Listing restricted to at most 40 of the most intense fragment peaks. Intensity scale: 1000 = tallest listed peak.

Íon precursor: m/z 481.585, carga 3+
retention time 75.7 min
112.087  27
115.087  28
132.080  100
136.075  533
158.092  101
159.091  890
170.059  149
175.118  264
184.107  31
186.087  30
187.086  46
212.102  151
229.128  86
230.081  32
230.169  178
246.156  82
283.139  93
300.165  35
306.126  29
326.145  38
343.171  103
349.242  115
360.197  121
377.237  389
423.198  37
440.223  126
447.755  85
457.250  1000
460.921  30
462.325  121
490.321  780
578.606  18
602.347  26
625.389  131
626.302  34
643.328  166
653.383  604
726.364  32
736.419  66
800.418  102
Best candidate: [+229.1629]-FLYM[+15.9949]WPNAR, probability 0.99
Modifications: a TMT 6/10/11-plex tag on the N-terminus and oxidation on M4
Chemical formula: C66[13C]4H100N15[15N]O15S
Calculated mass: 1441.7379 Da
Bonds covered: 8 of 8
Neutral mass: 1441.733 Da
Annotation: y1 at 175.118 | y2 at 246.156 | y3 at 360.197 | y4 at 457.250 | y4^2 at 229.128 | y5 at 643.328 | b1 at 377.237 | b2 at 490.321 | b3 at 653.383 | b4 at 800.418 | y1-NH3 at 158.092 | y3-NH3 at 343.171 | y4-NH3 at 440.223 | y5-NH3 at 626.302 | y6-CH4SO at 726.364 | b4-CH4SO at 736.419 | a1 at 349.242 | a2 at 462.325 | a3 at 625.389 | int PN-CO at 184.107 | int NA at 186.087 | int PN at 212.102 | int PNA at 283.139 | immonium R-NH3 at 112.087 | immonium Y at 136.075 | immonium W at 159.091 | cleaved tag at 230.169

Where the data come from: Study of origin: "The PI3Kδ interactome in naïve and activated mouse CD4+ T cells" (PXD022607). The biological material was derived from Mus musculus. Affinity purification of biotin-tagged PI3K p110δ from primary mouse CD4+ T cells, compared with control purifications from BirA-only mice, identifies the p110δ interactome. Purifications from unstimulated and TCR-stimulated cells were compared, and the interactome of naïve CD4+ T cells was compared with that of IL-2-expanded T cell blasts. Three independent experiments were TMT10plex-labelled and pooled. Conditions of this sample: material: CD4+ T cell blasts; extract: streptavidin affinity purification; mixed: p110δ-AviTag vs control pull-down, unstimulated vs TCR-stimulated. The peptides result from digestion with trypsin. These are HCD spectra acquired on Q Exactive Plus.